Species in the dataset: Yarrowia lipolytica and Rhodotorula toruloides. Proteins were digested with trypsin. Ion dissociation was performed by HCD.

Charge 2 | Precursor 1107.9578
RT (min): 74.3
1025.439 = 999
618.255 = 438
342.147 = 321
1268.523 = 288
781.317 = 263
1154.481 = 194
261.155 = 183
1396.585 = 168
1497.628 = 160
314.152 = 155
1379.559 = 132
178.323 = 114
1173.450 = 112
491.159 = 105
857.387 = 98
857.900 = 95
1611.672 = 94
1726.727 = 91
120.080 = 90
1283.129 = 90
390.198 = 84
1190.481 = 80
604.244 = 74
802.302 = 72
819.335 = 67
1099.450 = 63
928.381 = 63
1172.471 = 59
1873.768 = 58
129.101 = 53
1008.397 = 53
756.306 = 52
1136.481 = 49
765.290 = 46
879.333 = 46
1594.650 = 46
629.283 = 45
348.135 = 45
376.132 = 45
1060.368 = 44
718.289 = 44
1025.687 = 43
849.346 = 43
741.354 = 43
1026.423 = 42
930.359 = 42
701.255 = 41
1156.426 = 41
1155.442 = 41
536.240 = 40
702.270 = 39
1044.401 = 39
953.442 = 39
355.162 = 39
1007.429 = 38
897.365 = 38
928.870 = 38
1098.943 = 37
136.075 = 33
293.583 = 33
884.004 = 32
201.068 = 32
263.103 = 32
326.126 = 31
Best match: LC(+125.05)FDNTQNEPFYC(+125.05)ENK (prob. 0.99)
Modified residues: N-ethylmaleimide on C2 and N-ethylmaleimide on C13 | Precursor error: -1.1 ppm | Bonds covered: 12 of 15 | Precursor neutral mass: 2213.901 Da | Residues whose order the peaks leave open: L1-C2, F3-D4, N15-K16
Ions assigned:
y2	261.155
y3	390.198
y4	618.255
y5	781.317
y6	928.381
y7	1025.439
y8	1154.481
y9	1268.523
y10	1396.585
y11	1497.628
y12	1611.672
y14	1873.768
b2	342.147
b4	604.244
b5	718.289
b6	819.335
b9	1190.481
y1-H2O	129.101
y7-H2O	1007.429
y10-NH3	1379.559
y12-NH3	1594.650
y14-NH3^2+	928.870
b5-NH3	701.255
b6-NH3	802.302
b7-NH3	930.359
b8-NH3	1044.401
b9-H2O	1172.471
b9-NH3	1173.450
a2	314.152
p-H2O^2+	1098.943
p-NH3^2+	1099.450
internal-FD	263.103
internal-C(+125.05)F-CO	348.135
internal-C(+125.05)F	376.132
internal-C(+125.05)FD	491.159
internal-PFYC(+125.05)E	765.290
internal-PFYC(+125.05)EN	879.333
imm(F)	120.080
imm(Y)	136.075